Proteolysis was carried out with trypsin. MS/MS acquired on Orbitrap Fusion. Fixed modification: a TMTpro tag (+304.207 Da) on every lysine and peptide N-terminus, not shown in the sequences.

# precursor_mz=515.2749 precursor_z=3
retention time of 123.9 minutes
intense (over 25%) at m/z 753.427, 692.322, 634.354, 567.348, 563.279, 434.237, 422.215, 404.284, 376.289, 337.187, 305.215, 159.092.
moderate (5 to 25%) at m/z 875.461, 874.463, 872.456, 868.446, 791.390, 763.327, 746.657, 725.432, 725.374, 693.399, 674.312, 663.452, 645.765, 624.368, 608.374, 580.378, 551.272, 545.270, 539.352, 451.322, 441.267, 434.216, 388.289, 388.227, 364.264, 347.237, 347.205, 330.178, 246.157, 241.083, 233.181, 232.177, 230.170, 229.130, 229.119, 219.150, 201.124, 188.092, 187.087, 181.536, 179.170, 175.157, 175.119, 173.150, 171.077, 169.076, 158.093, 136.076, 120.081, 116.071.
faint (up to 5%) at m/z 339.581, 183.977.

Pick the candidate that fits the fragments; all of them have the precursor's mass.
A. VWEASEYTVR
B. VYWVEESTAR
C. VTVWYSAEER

The answer is VYWVEESTAR, option B. b and y ion matches: 2 for A, 10 for B and 2 for C.

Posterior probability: 0.99
Annotated peaks: 136.076 imm. Y | 158.093 y1-NH3 | 159.092 imm. W | 175.119 y1 | 201.124 internal VE-CO | 229.119 internal VE | 229.130 y2-NH3 | 246.157 y2 | 305.215 whole tag | 330.178 y3-NH3 | 347.205 y3 | 376.289 a1 | 404.284 b1 | 434.237 y4 | 539.352 a2 | 545.270 y5-H2O | 563.279 y5 | 567.348 b2 | 674.312 y6-H2O | 692.322 y6 | 725.432 a3 | 753.427 b3 | 791.390 y7